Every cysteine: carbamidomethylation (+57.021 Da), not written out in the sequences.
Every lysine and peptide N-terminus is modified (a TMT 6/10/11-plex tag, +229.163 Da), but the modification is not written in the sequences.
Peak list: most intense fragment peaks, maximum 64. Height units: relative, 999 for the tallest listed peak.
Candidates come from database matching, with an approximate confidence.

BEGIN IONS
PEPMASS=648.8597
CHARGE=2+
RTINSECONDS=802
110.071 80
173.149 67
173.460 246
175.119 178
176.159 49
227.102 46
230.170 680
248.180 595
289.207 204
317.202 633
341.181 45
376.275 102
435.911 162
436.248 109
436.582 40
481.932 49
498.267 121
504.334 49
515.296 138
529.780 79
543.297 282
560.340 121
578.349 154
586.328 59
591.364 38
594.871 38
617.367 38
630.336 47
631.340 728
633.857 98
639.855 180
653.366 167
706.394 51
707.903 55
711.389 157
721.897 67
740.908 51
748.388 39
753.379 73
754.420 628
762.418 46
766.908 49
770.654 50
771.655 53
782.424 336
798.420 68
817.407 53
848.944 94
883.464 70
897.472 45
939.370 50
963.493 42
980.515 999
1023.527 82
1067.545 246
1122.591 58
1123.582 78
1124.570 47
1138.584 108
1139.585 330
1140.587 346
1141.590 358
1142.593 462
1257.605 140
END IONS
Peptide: SPEPAAPSGVR (secure)
Modified residues: only the fixed ones
Error: +0.9 ppm
Share of listed intensity explained: 45%
Bonds covered: 7 of 10
Precursor neutral mass: 1295.705 Da
Order taken from the database: P4-A5, P7-G9
Annotation:
mz,ion
980.515,y10
230.170,cleaved tag
317.202,b1
754.420,y8
782.424,b6
543.297,b3
289.207,a1
639.855,parent-H2O++
175.119,y1
711.389,b5
515.296,y5
498.267,y5-NH3
1023.527,b9
883.464,y9
586.328,y6
1122.591,b10
341.181,internal-PSGV
963.493,y10-NH3

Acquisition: Sample source (organism): Homo sapiens. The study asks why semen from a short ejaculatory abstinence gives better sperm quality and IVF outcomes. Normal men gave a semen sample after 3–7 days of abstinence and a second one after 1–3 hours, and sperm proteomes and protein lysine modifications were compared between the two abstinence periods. The sample: material: sperm from semen; clinical group: normal. The sample was digested using trypsin. Mass spectrometer Orbitrap Fusion, fragmentation HCD.